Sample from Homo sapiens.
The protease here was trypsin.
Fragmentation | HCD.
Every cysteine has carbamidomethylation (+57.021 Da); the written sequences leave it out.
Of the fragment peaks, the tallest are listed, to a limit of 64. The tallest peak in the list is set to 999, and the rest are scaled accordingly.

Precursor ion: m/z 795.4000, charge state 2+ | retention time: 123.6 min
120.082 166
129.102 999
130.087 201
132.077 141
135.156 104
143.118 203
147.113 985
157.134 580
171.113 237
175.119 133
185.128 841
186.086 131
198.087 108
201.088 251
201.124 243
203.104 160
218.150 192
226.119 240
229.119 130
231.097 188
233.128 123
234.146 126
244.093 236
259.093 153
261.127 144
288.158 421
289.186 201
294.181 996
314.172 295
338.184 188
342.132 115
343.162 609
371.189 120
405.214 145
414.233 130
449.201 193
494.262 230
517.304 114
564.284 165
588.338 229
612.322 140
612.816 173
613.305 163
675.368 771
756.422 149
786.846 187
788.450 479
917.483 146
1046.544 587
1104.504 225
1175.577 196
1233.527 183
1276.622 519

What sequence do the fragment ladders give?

Since the precursor at m/z 795.4000 has charge 2+, its neutral mass is 1588.785 Da.

The y ions, taken from the C-terminus, build up from water plus a proton (19.018):
y1 147.113: +128.095 = K
y2 218.150: +71.037 = A
y3 289.186: +71.036 = A
y5 517.304: +228.118 = a gap (could be D + L/I, or E + V, in either order)
y6 588.338: +71.034 = A
y7 675.368: +87.030 = S
y8 788.450: +113.082 = L/I
y9 917.483: +129.033 = E
y10 1046.544: +129.061 = E
y11 1175.577: +129.033 = possibly E
y12 1276.622: +101.045 = T
End of the y ladder to MH+: 313.17 = a gap that this step does not resolve

b ladder from the N-terminus, baseline proton = 1.007:
b2 185.128: +184.121 = a gap (could be A + L/I, in either order)
b3 314.172: +129.044 = E

That gives (184.121 Da)ET(129.033 Da)EELSA(228.118 Da)AAK; these steps do not settle the rest. L stands for leucine or isoleucine, which have the same mass.

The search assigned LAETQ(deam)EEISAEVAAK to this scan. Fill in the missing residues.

- LA: calculated 184.121, observed 184.121
- Q(deam): calculated 129.043, observed 129.033
- EV: calculated 228.111, observed 228.118
Calculated mass 1588.783 Da; observed 1588.785 Da.

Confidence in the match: near certain, 99%
Ions assigned: 147.113 [y1] | 218.150 [y2] | 289.186 [y3] | 517.304 [y5] | 588.338 [y6] | 675.368 [y7] | 338.184 [y7^2+] | 788.450 [y8] | 917.483 [y9] | 1046.544 [y10] | 1175.577 [y11] | 1276.622 [y12] | 185.128 [b2] | 314.172 [b3] | 129.102 [y1-H2O] | 130.087 [y1-NH3] | 201.124 [y2-NH3] | 157.134 [a2] | 143.118 [int VA-CO] | 171.113 [int VA] | 201.088 [int AE] | 203.104 [int ET-CO] | 229.119 [int EV] | 231.097 [int ET] | 259.093 [int Q(deam)E] | 371.189 [int AEVA]